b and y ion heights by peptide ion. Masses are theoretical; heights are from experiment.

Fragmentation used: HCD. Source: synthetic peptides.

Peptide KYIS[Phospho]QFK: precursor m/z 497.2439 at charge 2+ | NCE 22
(147.113, 491) (y1)
(292.166, 132) (b2)
(294.181, 151) (y2)
(405.250, 264) (b3)
(422.240, 189) (y3)
(589.238, 453) (y4)
(700.307, 94) (b5)
(702.322, 264) (y5)
(847.375, 189) (b6)
(865.386, 1000) (y6)

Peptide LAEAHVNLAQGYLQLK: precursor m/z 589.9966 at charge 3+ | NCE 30
(147.113, 110) (y1)
(185.128, 256) (b2)
(260.197, 183) (y2)
(368.193, 232) (b7 2+)
(388.255, 219) (y3)
(424.735, 122) (b8 2+)
(425.245, 49) (y7 2+)
(460.253, 37) (b9 2+)
(501.340, 256) (y4)
(522.267, 98) (b5)
(621.336, 159) (b6)
(664.403, 98) (y5)
(692.391, 73) (y12 2+)
(721.424, 854) (y6)
(735.378, 1000) (b7)
(792.431, 110) (y14 2+)
(827.949, 159) (y15 2+)
(848.462, 512) (b8)
(849.483, 659) (y7)
(919.500, 281) (b9)
(920.520, 305) (y8)
(1147.647, 73) (y10)

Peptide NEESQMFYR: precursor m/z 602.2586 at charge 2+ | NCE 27
(175.119, 120) (y1)
(244.093, 520) (b2)
(338.182, 230) (y2)
(373.135, 220) (b3)
(460.167, 50) (b4)
(485.251, 320) (y3)
(545.237, 10) (y8 2+)
(588.226, 20) (b5)
(616.291, 400) (y4)
(719.266, 20) (b6)
(744.350, 240) (y5)
(831.382, 800) (y6)
(960.424, 1000) (y7)
(1089.467, 40) (y8)

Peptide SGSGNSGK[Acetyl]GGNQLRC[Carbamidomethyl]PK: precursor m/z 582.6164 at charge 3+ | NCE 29
(145.061, 250) (b2)
(147.113, 10) (y1)
(232.093, 90) (b3)
(244.166, 70) (y2)
(403.157, 30) (b5)
(404.196, 40) (y3)
(486.756, 60) (y8 2+)
(515.267, 450) (y9 2+)
(560.297, 40) (y4)
(600.319, 180) (y10 2+)
(628.830, 810) (y11 2+)
(672.346, 1000) (y12 2+)
(729.368, 450) (y13 2+)
(757.878, 730) (y14 2+)
(801.394, 540) (y15 2+)
(829.905, 150) (y16 2+)
(972.504, 10) (y8)
(1029.526, 100) (y9)

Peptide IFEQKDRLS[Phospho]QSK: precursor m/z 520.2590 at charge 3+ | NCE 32
(147.113, 540) (y1)
(234.145, 420) (y2)
(261.160, 560) (b2)
(362.203, 110) (y3)
(521.258, 110) (y8 2+)
(585.287, 140) (y9 2+)
(649.809, 400) (y10 2+)
(723.343, 1000) (y11 2+)
(798.387, 250) (y6)
(917.484, 180) (b7)

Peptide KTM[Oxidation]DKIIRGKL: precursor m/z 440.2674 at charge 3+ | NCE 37
(132.102, 160) (y1)
(230.150, 30) (b2)
(260.197, 30) (y2)
(293.705, 20) (y5 2+)
(317.218, 60) (y3)
(350.247, 30) (y6 2+)
(414.295, 100) (y7 2+)
(471.808, 80) (y8 2+)
(473.319, 300) (y4)
(492.212, 90) (b4)
(530.303, 90) (b9 2+)
(545.326, 90) (y9 2+)
(586.404, 1000) (y5)
(594.350, 50) (b10 2+)
(595.850, 170) (y10 2+)
(620.307, 50) (b5)
(699.488, 660) (y6)
(827.583, 210) (y7)
(942.609, 280) (y8)
(1059.598, 10) (b9)

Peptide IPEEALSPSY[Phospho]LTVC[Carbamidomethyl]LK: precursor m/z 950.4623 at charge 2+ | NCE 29
(147.113, 70) (y1)
(211.144, 110) (b2)
(260.197, 60) (y2)
(340.187, 90) (b3)
(420.228, 350) (y3)
(469.229, 160) (b4)
(519.296, 100) (y4)
(540.266, 630) (b5)
(580.775, 30) (y9 2+)
(620.344, 110) (y5)
(624.291, 20) (y10 2+)
(653.350, 240) (b6)
(733.428, 30) (y6)
(740.383, 140) (b7)
(893.920, 360) (y15 2+)
(976.457, 20) (y7)
(1160.542, 1000) (y9)
(1247.574, 850) (y10)
(1280.581, 20) (b11)
(1360.658, 280) (y11)
(1431.695, 140) (y12)
(1689.781, 30) (y14)

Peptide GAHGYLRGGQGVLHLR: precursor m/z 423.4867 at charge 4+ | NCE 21
(129.066, 22) (b2)
(175.119, 56) (y1)
(213.135, 259) (y3 2+)
(266.125, 180) (b3)
(269.677, 236) (y4 2+)
(288.203, 225) (y2)
(319.211, 11) (y5 2+)
(333.170, 45) (b10 3+)
(347.722, 22) (y6 2+)
(352.177, 22) (b11 3+)
(378.201, 22) (b7 2+)
(385.200, 11) (b12 3+)
(425.262, 730) (y3)
(435.222, 11) (b9 2+)
(456.933, 79) (y12 3+)
(468.581, 90) (b14 3+)
(475.941, 966) (y13 3+)
(499.252, 112) (b10 2+)
(506.276, 11) (b15 3+)
(521.627, 517) (y14 3+)
(527.763, 1000) (b11 2+)
(538.346, 540) (y4)
(577.297, 730) (b12 2+)
(603.365, 22) (y11 2+)
(633.839, 157) (b13 2+)
(694.436, 11) (y6)
(713.407, 11) (y13 2+)

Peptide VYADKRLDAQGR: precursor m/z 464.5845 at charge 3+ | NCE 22
(263.139, 141) (b2)
(431.236, 47) (y4)
(449.203, 31) (b4)
(472.275, 297) (y8 2+)
(481.259, 47) (b8 2+)
(529.789, 94) (y9 2+)
(565.307, 1000) (y10 2+)
(646.839, 453) (y11 2+)

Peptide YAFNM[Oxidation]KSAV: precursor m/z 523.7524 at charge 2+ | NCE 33
(118.086, 320) (y1)
(189.123, 160) (y2)
(235.108, 1000) (b2)
(382.176, 50) (b3)
(386.178, 10) (b6 2+)
(404.250, 340) (y4)
(406.702, 180) (y7 2+)
(429.694, 40) (b7 2+)
(442.221, 30) (y8 2+)
(465.213, 10) (b8 2+)
(551.286, 240) (y5)
(643.254, 50) (b5)
(665.329, 480) (y6)
(771.349, 20) (b6)
(812.397, 450) (y7)
(858.381, 60) (b7)
(883.434, 230) (y8)
(929.419, 40) (b8)